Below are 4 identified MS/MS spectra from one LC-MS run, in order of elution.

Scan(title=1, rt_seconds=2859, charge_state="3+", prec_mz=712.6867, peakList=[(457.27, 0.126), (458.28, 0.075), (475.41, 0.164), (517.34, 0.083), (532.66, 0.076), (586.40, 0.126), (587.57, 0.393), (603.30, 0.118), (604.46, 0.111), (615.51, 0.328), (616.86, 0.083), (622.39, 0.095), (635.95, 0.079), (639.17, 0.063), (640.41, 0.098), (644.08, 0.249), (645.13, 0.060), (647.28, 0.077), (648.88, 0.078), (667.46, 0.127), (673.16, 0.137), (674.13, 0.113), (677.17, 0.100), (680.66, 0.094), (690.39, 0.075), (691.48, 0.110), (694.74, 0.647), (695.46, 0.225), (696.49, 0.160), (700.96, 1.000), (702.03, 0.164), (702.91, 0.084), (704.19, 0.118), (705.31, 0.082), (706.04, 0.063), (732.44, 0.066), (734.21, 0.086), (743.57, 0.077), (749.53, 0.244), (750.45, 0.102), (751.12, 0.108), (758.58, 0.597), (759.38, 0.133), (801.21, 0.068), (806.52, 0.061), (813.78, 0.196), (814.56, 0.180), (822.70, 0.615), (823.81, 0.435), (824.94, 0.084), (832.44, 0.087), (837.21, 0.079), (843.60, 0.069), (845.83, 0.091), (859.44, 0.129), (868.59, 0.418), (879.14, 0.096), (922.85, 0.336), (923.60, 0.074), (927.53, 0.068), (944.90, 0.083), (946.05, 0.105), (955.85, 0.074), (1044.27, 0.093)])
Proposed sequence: EYSLQQTLDEHSSSITAVK
Reliability: firm
Calculated monoisotopic mass: 2135.0382 Da | Bond coverage: 9 of 18 | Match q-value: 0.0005 | Protein match: Mitogen-activated protein kinase-binding protein 1 (MAPKBP1, O60336) | Protein's organism: Homo sapiens | Precursor neutral mass: 2135.038 Da | Order not fixed by the main ion series: E1-Y2, D9-H11, S12-A17, V18-K19
Peaks accounted for:
587.57	y11++
603.30	b5-H2O+
615.51	y17+++
644.08	y12++
673.16	b11++
694.74	y13++
732.44	b6-NH3+
749.53	b6+ or y14-H2O++
758.58	y14++
822.70	y15++
832.44	b7-H2O+
879.14	y16++
922.85	y17++
946.05	b17++

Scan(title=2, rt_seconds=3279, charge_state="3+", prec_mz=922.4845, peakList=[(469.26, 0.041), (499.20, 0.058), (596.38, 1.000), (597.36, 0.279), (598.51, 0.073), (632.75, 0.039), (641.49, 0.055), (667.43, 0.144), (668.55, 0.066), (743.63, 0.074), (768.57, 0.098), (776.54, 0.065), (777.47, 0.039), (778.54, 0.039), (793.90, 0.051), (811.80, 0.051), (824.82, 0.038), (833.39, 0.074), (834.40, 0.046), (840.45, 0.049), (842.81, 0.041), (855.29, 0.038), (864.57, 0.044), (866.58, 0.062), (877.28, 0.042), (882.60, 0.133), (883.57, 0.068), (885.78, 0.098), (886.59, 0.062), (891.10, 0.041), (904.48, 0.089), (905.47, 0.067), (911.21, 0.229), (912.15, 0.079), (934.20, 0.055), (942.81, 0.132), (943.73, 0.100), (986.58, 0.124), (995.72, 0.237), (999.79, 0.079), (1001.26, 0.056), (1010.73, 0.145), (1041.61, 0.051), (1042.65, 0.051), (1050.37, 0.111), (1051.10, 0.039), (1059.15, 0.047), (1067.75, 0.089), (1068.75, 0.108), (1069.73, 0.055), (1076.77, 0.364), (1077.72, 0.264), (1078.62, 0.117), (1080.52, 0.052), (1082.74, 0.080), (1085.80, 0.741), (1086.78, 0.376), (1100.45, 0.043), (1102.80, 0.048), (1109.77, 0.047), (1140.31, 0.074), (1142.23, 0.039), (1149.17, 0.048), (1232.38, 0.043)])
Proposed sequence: LSHMPPLPLNPSSNPTSLNTAPPVQR
Reliability: firm
Calculated monoisotopic mass: 2764.4330 Da | Bond coverage: 10 of 25 | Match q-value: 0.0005 | Protein match: B-cell CLL/lymphoma 9 protein (BCL9, O00512) | Protein's organism: Homo sapiens | Precursor neutral mass: 2764.432 Da | Order not fixed by the main ion series: L1-M4, P5-L7, P8-L9, N10-N14, P15-T16, S17-L18, P22-V24, Q25-R26
Peaks accounted for:
469.26	b4+
596.38	y5+
597.36	y5+ isotope
667.43	y6+
668.55	y6+ isotope
743.63	b14++
768.57	y7+
776.54	b7+
777.47	b7+ isotope
864.57	y8-H2O+
882.60	y8+
883.57	y8+ isotope
942.81	b18++
986.58	b9+
995.72	y9+ or y19++
999.79	b19++
1050.37	b20++
1076.77	b21-H2O++
1082.74	y10+
1085.80	b21++
1149.17	y22++
1232.38	b24++

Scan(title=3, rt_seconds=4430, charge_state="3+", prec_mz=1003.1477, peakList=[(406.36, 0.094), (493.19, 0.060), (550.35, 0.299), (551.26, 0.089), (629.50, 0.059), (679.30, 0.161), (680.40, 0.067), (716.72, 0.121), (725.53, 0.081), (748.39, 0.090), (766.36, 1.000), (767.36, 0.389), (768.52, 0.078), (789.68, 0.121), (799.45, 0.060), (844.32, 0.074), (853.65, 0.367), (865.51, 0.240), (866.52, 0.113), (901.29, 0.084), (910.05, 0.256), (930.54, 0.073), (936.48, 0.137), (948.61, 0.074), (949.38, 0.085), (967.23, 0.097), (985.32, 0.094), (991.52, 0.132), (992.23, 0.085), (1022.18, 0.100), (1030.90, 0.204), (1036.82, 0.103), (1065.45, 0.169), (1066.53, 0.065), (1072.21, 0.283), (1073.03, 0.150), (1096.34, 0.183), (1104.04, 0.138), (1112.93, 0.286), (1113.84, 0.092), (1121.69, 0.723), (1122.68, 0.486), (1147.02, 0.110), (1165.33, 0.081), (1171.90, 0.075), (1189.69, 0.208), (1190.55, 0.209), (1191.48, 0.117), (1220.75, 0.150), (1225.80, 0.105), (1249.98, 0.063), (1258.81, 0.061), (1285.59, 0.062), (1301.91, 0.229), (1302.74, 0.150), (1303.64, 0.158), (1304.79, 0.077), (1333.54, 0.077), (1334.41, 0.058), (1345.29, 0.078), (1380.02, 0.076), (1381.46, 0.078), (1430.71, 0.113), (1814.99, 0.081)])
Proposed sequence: DILSEASTMQLLQQQQQEAVSEGSSSGR
Reliability: firm
Calculated monoisotopic mass: 3006.4200 Da | Bond coverage: 20 of 27 | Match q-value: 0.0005 | Protein match: Androgen receptor (AR, P10275) | Protein's organism: Homo sapiens | Precursor neutral mass: 3006.421 Da | Order not fixed by the main ion series: D1-L3, S4-E5, Q10-L11, S26-R28
Peaks accounted for:
406.36	y4+
493.19	y5+
550.35	y6+
551.26	y6+ isotope
629.50	b6+
679.30	y7+
680.40	y7+ isotope
725.53	y14++
748.39	y8-H2O+
766.36	y8+
767.36	y8+ isotope
789.68	y15++
799.45	b8-H2O+
853.65	y16++
865.51	y9+
866.52	y9+ isotope
910.05	y17++
930.54	b9-H2O+
936.48	y10+
948.61	b9+
1030.90	y19++
1036.82	b18++
1065.45	y11+
1066.53	y11+ isotope
1072.21	b19++
1096.34	y20++
1121.69	b20++
1147.02	y21++
1165.33	b21++
1189.69	b11+
1190.55	y22++
1220.75	b22-H2O++
1225.80	y23++
1285.59	b12-NH3+
1301.91	b24++
1303.64	y13-H2O+
1304.79	y13-H2O+ isotope
1333.54	y25++
1345.29	b25++
1430.71	b13+
1814.99	b16+

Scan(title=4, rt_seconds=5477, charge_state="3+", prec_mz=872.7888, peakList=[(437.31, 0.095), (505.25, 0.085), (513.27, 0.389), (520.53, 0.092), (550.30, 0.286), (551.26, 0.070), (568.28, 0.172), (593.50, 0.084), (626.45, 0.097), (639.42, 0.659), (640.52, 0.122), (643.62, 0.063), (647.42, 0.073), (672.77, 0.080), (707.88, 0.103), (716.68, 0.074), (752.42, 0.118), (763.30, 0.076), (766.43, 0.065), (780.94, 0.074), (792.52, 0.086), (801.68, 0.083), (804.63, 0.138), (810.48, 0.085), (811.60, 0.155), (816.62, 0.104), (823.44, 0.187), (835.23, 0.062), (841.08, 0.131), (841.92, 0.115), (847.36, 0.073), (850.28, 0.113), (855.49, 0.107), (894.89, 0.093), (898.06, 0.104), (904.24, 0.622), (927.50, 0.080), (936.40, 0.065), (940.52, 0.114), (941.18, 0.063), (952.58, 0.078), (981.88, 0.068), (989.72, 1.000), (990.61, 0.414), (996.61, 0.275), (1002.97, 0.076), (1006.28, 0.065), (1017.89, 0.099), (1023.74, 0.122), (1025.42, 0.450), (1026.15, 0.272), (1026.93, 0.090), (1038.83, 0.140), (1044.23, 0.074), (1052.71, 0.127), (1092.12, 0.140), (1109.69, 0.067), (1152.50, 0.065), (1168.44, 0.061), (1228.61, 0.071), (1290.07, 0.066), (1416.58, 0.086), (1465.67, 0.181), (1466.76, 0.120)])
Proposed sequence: [Gln->pyro-Glu]-QLETLAPSLQDPSQDSLAIIPSGPR
Reliability: good
Calculated monoisotopic mass: 2615.3443 Da | Bond coverage: 9 of 24 | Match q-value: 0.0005 | Protein match: Mitogen-activated protein kinase-binding protein 1 (MAPKBP1, O60336) | Protein's organism: Homo sapiens | Precursor neutral mass: 2615.345 Da | Order not fixed by the main ion series: Q1-L5, Q10-S16, A18-I19, P21-R25
Peaks accounted for:
437.31	b4-H2O+
513.27	y5+
550.30	b5-H2O+
568.28	b5+
626.45	y6+
639.42	b6+
640.52	b6+ isotope
792.52	y8-H2O+
810.48	y8+
823.44	b8+
841.08	y16++
847.36	b16++
894.89	b17-H2O++
904.24	b17++
936.40	b9+
941.18	y18++
989.72	y19++
1025.42	y20++
1052.71	b20++
1092.12	b21-H2O++

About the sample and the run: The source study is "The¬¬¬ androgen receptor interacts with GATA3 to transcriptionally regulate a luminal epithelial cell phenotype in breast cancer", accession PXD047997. This one is from Homo sapiens. The sample: material: breast cancer cell line chromatin; extract: chromatin immunoprecipitation (RIME). The enzyme used for digestion was trypsin. These are CID spectra acquired on LTQ Orbitrap Velos. Low-resolution MS/MS; allow 0.5 m/z on fragment masses.